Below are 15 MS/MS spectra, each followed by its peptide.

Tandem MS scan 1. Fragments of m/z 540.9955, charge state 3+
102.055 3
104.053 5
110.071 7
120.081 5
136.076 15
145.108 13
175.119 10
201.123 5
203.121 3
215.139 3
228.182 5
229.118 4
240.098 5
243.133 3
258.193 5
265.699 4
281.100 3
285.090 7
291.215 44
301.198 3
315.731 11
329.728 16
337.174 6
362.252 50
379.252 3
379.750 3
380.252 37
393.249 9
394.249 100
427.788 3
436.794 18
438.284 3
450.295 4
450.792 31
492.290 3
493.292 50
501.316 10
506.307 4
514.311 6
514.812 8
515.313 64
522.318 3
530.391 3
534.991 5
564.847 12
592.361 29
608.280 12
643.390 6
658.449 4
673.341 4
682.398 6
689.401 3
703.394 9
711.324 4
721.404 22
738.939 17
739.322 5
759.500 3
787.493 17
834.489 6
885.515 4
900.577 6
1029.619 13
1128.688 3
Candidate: (itraq4)-LK(itraq4)QEIEVMAK(itraq4) 99%
Fragment ions:
102.055  imm(E)
104.053  imm(M)
145.108  whole tag
201.123  int EV-CO
215.139  int EI-CO
229.118  int EV
243.133  int EI
258.193  b1
265.699  b2++
291.215  y1
329.728  b3++
362.252  y2
394.249  b4++
450.792  b5++
493.292  y3
506.307  b6-H2O++
515.313  b6++
530.391  b2
534.991  prec-H2O+++
564.847  b7++
592.361  y4
643.390  int K(itraq4)QEI
658.449  b3
682.398  y9++
703.394  y5-H2O
721.404  y5
759.500  a4
787.493  b4
834.489  y6
900.577  b5
1029.619  b6
1128.688  b7

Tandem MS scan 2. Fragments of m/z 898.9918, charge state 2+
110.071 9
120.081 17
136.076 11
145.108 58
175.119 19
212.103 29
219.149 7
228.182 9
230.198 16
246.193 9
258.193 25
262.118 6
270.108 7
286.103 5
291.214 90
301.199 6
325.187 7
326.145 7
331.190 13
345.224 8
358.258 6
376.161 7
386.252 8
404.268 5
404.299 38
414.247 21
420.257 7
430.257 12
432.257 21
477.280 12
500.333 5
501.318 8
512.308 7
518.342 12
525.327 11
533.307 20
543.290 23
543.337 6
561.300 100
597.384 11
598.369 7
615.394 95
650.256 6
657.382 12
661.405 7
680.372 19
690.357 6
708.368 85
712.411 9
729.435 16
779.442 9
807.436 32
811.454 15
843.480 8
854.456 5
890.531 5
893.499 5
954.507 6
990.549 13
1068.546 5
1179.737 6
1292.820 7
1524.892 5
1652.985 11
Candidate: (itraq4)-LSSEFVFNNPNIK(itraq4) 99%
Fragment ions:
120.081  imm(F)
145.108  whole tag
212.103  int NP
230.198  a1
258.193  b1
262.118  int FN
291.214  y1
325.187  int PNI
326.145  int NNP
345.224  b2
376.161  int FNN
404.299  y2
414.247  b3-H2O
432.257  b3
500.333  y3-H2O
501.318  y3-NH3
518.342  y3
533.307  a4
543.290  b4-H2O
561.300  b4
597.384  y4-H2O
598.369  y4-NH3
615.394  y4
680.372  a5
690.357  b5-H2O
708.368  b5
712.411  y5-NH3
729.435  y5
779.442  a6
807.436  b6
843.480  y6
954.507  b7
990.549  y7
1068.546  b8

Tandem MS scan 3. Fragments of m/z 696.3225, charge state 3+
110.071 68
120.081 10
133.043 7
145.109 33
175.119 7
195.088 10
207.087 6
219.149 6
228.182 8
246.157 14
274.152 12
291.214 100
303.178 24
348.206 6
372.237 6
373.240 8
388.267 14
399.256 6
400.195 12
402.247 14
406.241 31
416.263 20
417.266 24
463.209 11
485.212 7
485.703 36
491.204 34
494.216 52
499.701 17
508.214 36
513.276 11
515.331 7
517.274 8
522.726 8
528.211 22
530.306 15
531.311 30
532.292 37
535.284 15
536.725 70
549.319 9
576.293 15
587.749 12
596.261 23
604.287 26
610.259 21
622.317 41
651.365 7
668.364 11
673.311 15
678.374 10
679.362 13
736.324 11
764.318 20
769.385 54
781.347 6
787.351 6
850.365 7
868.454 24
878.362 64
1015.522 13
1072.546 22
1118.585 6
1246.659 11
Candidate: (itraq4)-EGC(cam)LC(cam)NHGFVFSEDK(itraq4) 99%
Fragment ions:
110.071  imm(H)
120.081  imm(F)
133.043  imm(C(cam))
145.109  whole tag
195.088  int HG
246.157  a1
274.152  b1
291.214  y1
303.178  a2
406.241  y2
463.209  a3
491.204  b3
499.701  b7-NH3++
508.214  b7++
517.274  y3-H2O
528.211  b8-NH3++
535.284  y3
536.725  b8++
576.293  a4
604.287  b4
610.259  b9++
622.317  y4
736.324  a5
764.318  b5
769.385  y5
850.365  a6
868.454  y6
878.362  b6
1015.522  y7
1072.546  y8

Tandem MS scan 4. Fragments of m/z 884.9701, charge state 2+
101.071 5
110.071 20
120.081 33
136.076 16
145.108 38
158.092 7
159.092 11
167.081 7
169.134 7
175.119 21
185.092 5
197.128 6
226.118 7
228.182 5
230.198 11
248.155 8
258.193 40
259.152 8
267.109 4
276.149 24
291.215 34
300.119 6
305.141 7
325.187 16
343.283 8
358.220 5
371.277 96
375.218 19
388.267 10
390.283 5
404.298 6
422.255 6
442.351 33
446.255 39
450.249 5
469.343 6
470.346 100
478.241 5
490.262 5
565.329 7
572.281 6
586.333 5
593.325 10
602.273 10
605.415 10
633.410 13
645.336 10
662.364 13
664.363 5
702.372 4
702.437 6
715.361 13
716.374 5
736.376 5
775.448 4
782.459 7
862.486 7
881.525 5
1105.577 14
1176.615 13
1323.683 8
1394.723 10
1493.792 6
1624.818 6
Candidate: (itraq4)-MVAFAGWSLPVQYR 99%
Fragment ions:
101.071  imm(Q)
120.081  imm(F)
136.076  imm(Y)
145.108  whole tag
158.092  y1-NH3
159.092  imm(W)
175.119  y1
248.155  a1
276.149  b1
325.187  int PVQ
375.218  b2
446.255  b3
565.329  a4
593.325  b4
645.336  y5-NH3
662.364  y5
664.363  b5
775.448  y6
862.486  y7
1105.577  y9
1176.615  y10
1323.683  y11
1394.723  y12
1493.792  y13

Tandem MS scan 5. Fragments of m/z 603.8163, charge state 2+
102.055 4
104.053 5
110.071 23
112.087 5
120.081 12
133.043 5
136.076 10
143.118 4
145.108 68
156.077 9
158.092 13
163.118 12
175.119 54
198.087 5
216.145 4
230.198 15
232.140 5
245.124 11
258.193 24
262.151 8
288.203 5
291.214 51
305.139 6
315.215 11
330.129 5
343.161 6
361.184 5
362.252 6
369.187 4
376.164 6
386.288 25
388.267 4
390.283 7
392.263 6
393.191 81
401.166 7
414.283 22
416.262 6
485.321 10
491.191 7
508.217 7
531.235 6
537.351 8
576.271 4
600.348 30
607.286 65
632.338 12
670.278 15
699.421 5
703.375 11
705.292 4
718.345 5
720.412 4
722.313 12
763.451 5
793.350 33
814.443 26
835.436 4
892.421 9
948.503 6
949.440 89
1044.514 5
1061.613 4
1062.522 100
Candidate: (itraq4)-IGVADVDMSR 99%
Fragment ions:
104.053  imm(M)
112.087  imm(R-NH3)
145.108  whole tag
158.092  y1-NH3
175.119  y1
230.198  a1
245.124  y2-NH3
258.193  b1
262.151  y2
315.215  b2
330.129  int DVD
343.161  int GVAD
376.164  y3-NH3
386.288  a3
393.191  y3
401.166  int ADVD
414.283  b3
485.321  b4
491.191  y4-NH3
508.217  y4
600.348  b5
607.286  y5
699.421  b6
705.292  y6-NH3
722.313  y6
793.350  y7
814.443  b7
892.421  y8
949.440  y9

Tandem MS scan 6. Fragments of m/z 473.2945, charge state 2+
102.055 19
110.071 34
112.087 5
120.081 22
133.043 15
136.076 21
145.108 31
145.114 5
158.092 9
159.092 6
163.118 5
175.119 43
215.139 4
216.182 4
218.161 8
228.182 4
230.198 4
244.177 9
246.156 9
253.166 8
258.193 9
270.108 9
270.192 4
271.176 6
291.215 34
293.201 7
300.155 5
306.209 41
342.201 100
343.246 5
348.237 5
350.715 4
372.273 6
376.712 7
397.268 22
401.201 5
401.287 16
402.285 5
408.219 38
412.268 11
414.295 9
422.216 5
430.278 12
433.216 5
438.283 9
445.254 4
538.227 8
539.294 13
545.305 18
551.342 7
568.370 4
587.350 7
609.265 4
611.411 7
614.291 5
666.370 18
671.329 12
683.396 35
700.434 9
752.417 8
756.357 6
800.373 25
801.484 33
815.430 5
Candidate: (itraq4)-TIADIIR 85%; else (itraq4)-TLADLIR 15%
The sequence fits with Ile and with Leu.
Fragment ions (top candidate):
112.087  imm(R-NH3)
145.108  whole tag
158.092  y1-NH3
175.119  y1
218.161  a1
246.156  b1
270.192  y2-H2O
271.176  y2-NH3
300.155  int IAD
342.201  int DII
401.287  y3
402.285  a3
412.268  b3-H2O
430.278  b3
545.305  b4
587.350  y5
700.434  y6

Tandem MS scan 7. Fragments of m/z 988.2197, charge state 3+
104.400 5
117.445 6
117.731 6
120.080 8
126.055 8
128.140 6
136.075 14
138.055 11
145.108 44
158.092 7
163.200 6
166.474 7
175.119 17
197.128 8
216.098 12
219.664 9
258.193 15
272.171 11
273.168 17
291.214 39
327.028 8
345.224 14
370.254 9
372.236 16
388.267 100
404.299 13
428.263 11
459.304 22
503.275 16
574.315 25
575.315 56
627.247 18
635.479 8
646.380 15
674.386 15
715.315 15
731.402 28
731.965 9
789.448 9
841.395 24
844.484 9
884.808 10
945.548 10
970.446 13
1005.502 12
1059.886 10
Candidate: (itraq4)-ISTEVGITNVDLSTVDK(itraq4)DQSIAPK(itraq4) 90%
Fragment ions:
145.108  whole tag
216.098  int TN
258.193  b1
291.214  y1
345.224  b2
370.254  y2-H2O
388.267  y2
428.263  b3-H2O
459.304  y3
575.315  b4
674.386  b5
731.402  b6
844.484  b7
945.548  b8

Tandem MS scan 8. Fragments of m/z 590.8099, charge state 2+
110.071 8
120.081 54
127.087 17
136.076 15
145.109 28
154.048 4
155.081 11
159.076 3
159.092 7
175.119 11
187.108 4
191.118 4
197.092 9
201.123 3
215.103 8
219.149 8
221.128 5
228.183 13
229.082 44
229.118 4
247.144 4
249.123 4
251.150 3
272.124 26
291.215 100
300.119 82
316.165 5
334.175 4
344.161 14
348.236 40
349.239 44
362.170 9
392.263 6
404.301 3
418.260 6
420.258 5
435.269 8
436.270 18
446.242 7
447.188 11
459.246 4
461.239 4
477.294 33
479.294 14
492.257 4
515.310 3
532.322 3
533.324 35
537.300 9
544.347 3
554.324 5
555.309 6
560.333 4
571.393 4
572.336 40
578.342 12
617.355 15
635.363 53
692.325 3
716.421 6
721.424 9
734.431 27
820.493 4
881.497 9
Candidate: (ac)-ADAFVGTWK(itraq4) 99%
Fragment ions:
120.081  imm(F)
145.109  whole tag
159.076  int GT
159.092  imm(W)
219.149  int FV-CO
229.082  b2
247.144  int FV
272.124  a3
291.215  y1
300.119  b3
447.188  b4
477.294  y2
560.333  y3-H2O
578.342  y3
617.355  y4-H2O
635.363  y4
716.421  y5-H2O
734.431  y5
881.497  y6

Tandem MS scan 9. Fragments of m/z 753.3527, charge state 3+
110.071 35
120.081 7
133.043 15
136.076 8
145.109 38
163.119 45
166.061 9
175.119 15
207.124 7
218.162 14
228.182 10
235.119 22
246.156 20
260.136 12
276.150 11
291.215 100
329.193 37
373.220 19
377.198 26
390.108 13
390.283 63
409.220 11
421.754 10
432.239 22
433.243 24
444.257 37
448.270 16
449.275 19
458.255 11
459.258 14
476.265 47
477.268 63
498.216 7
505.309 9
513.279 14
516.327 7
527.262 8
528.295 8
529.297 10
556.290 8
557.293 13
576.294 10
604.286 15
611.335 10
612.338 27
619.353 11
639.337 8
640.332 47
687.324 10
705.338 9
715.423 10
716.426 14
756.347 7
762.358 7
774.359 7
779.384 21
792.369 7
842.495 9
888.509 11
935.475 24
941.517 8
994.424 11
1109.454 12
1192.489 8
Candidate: (itraq4)-DLAC(cam)TSSDDTIGVC(cam)NDVK(itraq4) 99%
Fragment ions:
133.043  imm(C(cam))
145.109  whole tag
260.136  b1
291.215  y1
373.220  b2
390.108  int C(cam)ND
390.283  y2
444.257  b3
505.309  y3
576.294  a4
604.286  b4
619.353  y4
687.324  b5-H2O
705.338  b5
762.358  y5-NH3
774.359  b6-H2O
779.384  y5
792.369  b6
935.475  y7
994.424  b8
1109.454  b9
1192.489  b10-H2O

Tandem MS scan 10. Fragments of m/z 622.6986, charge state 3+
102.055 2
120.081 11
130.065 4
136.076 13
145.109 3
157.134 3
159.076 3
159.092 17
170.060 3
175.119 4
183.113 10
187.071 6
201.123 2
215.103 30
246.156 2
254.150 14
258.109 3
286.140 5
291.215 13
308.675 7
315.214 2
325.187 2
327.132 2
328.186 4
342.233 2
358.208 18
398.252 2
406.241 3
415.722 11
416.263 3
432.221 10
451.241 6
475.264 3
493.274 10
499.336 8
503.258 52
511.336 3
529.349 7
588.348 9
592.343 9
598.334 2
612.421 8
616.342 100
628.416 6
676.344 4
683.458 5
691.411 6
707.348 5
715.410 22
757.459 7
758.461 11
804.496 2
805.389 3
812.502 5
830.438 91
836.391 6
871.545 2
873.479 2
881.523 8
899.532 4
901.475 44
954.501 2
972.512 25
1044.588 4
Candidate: (itraq4)-ILQIAESYLVVSDK(itraq4) 90%
Fragment ions:
102.055  imm(E)
136.076  imm(Y)
145.109  whole tag
291.215  y1
406.241  y2
475.264  y3-H2O
493.274  y3
499.336  b3
592.343  y4
612.421  b4
683.458  b5
691.411  y5
804.496  y6
812.502  b6
881.523  b7-H2O
899.532  b7
1044.588  b8-H2O

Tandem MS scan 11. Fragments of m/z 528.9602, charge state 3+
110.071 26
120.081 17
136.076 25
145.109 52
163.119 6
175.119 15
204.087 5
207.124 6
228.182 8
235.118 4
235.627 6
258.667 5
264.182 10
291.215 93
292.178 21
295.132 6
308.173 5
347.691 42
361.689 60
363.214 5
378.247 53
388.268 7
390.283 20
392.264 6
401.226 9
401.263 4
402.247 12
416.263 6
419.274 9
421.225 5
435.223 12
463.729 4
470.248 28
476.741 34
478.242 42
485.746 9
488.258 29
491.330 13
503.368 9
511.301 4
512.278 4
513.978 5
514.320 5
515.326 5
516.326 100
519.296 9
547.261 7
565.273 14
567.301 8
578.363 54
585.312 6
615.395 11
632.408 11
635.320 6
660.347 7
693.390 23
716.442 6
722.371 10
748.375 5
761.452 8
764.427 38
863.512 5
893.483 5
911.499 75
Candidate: (itraq4)-GQASPHFTVPQK(itraq4) 99%
Fragment ions:
110.071  imm(H)
120.081  imm(F)
145.109  whole tag
207.124  int PH-CO
235.118  int PH
258.667  y3++
291.215  y1
361.689  b6++
401.226  b3
401.263  y2-H2O
402.247  y2-NH3
419.274  y2
435.223  b7++
470.248  b4-H2O
476.741  b8-H2O++
485.746  b8++
488.258  b4
516.326  y3
567.301  b5-H2O
585.312  b5
615.395  y4
716.442  y5
722.371  b6
863.512  y6

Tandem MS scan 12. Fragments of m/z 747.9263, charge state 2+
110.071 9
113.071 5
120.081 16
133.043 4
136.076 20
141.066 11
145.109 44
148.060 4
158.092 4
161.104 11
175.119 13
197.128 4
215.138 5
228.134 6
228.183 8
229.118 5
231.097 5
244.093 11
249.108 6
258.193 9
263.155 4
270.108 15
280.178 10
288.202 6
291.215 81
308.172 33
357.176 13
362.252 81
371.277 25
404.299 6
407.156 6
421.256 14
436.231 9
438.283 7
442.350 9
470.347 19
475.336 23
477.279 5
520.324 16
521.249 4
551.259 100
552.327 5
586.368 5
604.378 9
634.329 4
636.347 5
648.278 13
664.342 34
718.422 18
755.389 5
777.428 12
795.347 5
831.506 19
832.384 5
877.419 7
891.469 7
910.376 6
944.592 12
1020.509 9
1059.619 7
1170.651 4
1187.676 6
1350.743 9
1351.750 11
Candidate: (itraq4)-YQDILNEIAK(itraq4) 99%
Fragment ions:
136.076  imm(Y)
145.109  whole tag
228.134  int LN
229.118  int DI
244.093  int QD
280.178  a1
291.215  y1
308.172  b1
357.176  int QDI
362.252  y2
436.231  b2
475.336  y3
551.259  b3
586.368  y4-H2O
604.378  y4
636.347  a4
664.342  b4
718.422  y5
777.428  b5
831.506  y6
891.469  b6
944.592  y7
1020.509  b7
1059.619  y8
1170.651  y9-NH3
1187.676  y9

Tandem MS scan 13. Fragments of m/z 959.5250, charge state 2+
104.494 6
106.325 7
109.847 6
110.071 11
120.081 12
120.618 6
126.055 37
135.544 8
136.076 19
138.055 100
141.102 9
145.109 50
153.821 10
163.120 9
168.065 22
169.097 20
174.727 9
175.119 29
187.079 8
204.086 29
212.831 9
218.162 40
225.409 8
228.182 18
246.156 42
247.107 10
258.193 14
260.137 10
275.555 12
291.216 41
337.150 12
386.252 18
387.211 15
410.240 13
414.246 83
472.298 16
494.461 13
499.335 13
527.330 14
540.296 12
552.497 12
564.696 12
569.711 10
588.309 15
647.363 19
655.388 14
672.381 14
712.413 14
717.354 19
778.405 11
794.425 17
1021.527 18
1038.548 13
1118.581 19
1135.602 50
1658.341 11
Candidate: (itraq4)-TPAIQGAPPFFNNQK(itraq4) 99%
Fragment ions:
120.081  imm(F)
145.109  whole tag
218.162  a1
246.156  b1
291.216  y1
386.252  a3
410.240  int PAIQ
414.246  b3
499.335  a4
527.330  b4
647.363  y4
655.388  b5
712.413  b6
794.425  y5
1021.527  y7-NH3
1038.548  y7
1118.581  y8-NH3
1135.602  y8

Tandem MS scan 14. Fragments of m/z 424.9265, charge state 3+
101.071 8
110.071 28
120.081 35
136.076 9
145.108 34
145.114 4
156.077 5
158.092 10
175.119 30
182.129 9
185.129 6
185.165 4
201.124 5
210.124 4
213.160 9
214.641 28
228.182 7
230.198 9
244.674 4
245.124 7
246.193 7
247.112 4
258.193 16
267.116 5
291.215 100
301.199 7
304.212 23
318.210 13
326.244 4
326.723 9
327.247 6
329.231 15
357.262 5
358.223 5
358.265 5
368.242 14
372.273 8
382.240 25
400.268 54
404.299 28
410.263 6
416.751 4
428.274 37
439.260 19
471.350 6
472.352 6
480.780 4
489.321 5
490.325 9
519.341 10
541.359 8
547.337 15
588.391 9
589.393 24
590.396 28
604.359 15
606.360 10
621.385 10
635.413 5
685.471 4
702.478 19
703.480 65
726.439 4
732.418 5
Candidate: (itraq4)-LAAFGQLHK(itraq4) 99%
Fragment ions:
101.071  imm(Q)
110.071  imm(H)
120.081  imm(F)
145.108  whole tag
214.641  y2++
230.198  a1
258.193  b1
291.215  y1
329.231  b2
372.273  a3
400.268  b3
410.263  y2-H2O
428.274  y2
519.341  a4
541.359  y3
547.337  b4
604.359  b5
726.439  y5
732.418  b6

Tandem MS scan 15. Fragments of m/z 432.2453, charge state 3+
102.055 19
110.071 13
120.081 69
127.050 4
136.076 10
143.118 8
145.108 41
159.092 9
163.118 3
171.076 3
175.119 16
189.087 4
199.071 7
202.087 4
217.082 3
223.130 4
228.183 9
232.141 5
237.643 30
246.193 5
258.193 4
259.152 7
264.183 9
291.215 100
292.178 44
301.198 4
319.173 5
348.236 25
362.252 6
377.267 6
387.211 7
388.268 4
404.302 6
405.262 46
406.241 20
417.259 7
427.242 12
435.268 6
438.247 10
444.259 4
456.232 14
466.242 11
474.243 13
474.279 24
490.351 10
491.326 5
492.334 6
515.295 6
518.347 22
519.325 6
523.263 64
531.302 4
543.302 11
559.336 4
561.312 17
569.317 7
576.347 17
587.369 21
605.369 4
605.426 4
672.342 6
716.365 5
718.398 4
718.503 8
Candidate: (itraq4)-SSFGPVGLDK(itraq4) 99%
Fragment ions:
120.081  imm(F)
145.108  whole tag
232.141  b1
291.215  y1
319.173  b2
406.241  y2
438.247  a3
466.242  b3
519.325  y3
523.263  b4
576.347  y4

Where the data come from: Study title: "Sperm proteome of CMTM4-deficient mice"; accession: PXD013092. The sample analysed here came from Mus musculus. The sample: material: sperm; itraq mix: Cmtm4 knockout and wild type. The enzyme used for digestion was trypsin. The instrument in this experiment was Q Exactive.